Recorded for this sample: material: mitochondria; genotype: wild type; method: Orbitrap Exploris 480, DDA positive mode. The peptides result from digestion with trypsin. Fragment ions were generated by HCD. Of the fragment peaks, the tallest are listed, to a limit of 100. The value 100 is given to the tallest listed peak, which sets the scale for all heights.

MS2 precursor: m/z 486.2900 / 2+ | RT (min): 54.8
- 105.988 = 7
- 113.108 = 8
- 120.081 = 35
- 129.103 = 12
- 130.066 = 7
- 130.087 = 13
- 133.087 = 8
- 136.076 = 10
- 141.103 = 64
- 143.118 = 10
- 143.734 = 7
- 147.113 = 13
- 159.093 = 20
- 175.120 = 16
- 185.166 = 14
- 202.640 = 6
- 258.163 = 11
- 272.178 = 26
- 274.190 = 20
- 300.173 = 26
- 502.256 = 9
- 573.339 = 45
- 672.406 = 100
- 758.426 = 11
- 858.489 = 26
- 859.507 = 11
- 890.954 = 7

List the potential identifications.
1. IWVGLEVR (confident)

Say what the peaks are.
mz,ion
672.406,y6
573.339,y5
858.489,y7
272.178,a2
300.173,b2
159.093,imm W
274.190,y2
175.120,y1

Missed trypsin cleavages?
There are none.

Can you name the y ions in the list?
y1, y2, y5, y6 and y7.

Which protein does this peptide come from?
ABC1 family protein YPL109C, mitochondrial (YPL109C, Q02981), residues 627 to 634.

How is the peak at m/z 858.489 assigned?
m/z: 858.489 | Ion: y7 | Description: the last 7 residues (WVGLEVR), charge 1+